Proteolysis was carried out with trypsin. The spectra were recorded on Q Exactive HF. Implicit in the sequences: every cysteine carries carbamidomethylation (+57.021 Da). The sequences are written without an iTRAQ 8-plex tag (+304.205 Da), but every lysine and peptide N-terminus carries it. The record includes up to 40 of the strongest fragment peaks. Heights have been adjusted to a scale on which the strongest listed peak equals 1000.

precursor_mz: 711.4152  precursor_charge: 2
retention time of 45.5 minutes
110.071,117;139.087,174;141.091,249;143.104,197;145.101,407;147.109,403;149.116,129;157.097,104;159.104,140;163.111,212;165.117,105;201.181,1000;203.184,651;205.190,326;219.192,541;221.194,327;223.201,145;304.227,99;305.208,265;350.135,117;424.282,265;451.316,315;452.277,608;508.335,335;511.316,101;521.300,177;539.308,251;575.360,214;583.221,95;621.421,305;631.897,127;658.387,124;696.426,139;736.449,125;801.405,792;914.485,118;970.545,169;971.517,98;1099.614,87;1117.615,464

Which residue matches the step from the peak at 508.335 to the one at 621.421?
Subtraction gives 113.086, which matches the residue mass of leucine or isoleucine (L/I) (113.084).

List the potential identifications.
FSFDLGK
How sure: 0.99
Close rivals: none

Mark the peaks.
y(1) 451.32
y(2) 508.34
y(3) 621.42
y(4) 736.45
y(6) 970.55
b(1) 452.28
b(2) 539.31
b(4) 801.41
b(5) 914.49
b(6) 971.52
b(2)-18 521.30
a(1) 424.28
a(2) 511.32
a(3) 658.39
internal SFD 350.14
whole tag 305.21

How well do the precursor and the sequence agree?
-1.2 ppm, based on a calculated m/z of 711.4161.

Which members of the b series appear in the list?
b1, b2, b4, b5 and b6.

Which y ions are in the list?
y1, y2, y3, y4 and y6.

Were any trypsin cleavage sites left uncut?
It has none.